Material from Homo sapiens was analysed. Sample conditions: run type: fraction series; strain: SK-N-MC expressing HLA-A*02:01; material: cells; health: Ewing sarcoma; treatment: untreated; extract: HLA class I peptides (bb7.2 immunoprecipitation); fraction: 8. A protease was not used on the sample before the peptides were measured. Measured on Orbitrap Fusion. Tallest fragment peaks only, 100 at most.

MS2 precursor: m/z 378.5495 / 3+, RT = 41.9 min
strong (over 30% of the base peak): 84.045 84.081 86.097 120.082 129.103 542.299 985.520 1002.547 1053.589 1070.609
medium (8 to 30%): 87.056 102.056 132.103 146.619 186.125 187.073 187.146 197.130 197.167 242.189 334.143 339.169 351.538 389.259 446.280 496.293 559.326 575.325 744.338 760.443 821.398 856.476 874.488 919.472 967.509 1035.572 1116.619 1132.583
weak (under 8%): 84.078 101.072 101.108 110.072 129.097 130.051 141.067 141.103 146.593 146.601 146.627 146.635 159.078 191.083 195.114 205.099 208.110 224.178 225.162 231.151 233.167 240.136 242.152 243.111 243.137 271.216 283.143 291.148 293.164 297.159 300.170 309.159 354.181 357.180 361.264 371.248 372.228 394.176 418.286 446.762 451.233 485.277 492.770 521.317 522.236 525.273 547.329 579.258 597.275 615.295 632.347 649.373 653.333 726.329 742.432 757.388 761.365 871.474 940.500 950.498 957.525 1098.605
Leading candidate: KLFGEGKNQL, confident
Mods: none; Chemical formula: C51H84N14O15; Theoretical neutral mass: 1132.6241 Da; Observed mass: 1132.627 Da
Explained peaks:
- 84.045: immonium E-H2O
- 84.081: immonium K-NH3
- 86.097: immonium L/I
- 87.056: immonium N
- 101.072: immonium Q
- 101.108: a1+
- 102.056: immonium E
- 120.082: immonium F
- 132.103: y1+
- 186.125: b3-H2O++
- 224.178: b2-H2O+
- 225.162: b2-NH3+
- 242.152: y2-H2O+
- 242.189: b2+
- 243.137: y2-NH3+
- 300.170: int. GKN
- 334.143: int. FGE
- 357.180: y3-NH3+
- 361.264: a3+
- 371.248: b3-H2O+
- 372.228: b3-NH3+
- 389.259: b3+
- 418.286: a4+
- 446.280: b4+
- 485.277: y4-NH3+
- 492.770: b9-H2O++
- 542.299: y5-NH3+
- 547.329: a5+
- 559.326: y5+
- 575.325: b5+
- 632.347: b6+
- 742.432: b7-H2O+
- 760.443: b7+
- 856.476: b8-H2O+
- 874.488: b8+
- 985.520: b9-NH3+
- 1002.547: b9+